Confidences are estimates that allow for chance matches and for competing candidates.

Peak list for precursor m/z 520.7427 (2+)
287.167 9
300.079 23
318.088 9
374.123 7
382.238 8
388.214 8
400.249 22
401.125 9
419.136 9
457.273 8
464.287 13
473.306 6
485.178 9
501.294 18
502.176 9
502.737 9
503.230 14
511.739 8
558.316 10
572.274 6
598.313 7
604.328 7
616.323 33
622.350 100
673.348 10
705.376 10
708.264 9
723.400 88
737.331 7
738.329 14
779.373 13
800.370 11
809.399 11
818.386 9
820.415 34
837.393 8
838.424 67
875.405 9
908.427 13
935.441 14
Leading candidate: DSDTTGKLGF (confidence 0.99)
Calculated mass: 1039.4822 Da
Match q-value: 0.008
Order taken from the database: D1-S2, T5-G6, K7-L8
Fragment assignments: 464.287 y4 | 622.350 y6 | 723.400 y7 | 838.424 y8 | 318.088 b3 | 419.136 b4 | 818.386 b8 | 875.405 b9 | 705.376 y7-H2O | 820.415 y8-H2O | 908.427 y9-NH3 | 300.079 b3-H2O | 401.125 b4-H2O | 502.176 b5-H2O | 800.370 b8-H2O | 511.739 prec-H2O(2+) | 287.167 int(TGK) | 388.214 int(TTGK) | 400.249 int(TGKL)

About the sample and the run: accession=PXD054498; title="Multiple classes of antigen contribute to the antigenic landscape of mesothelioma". The sample material stems from Homo sapiens. Experimental condition: material: pleural effusion cells; clinical group: epithelioid malignant pleural mesothelioma; extract: HLA class I peptides (W6/32 immunoprecipitation). Measurement was carried out with no protease digestion. Mass spectrometer used: Bruker Daltonics timsTOF series.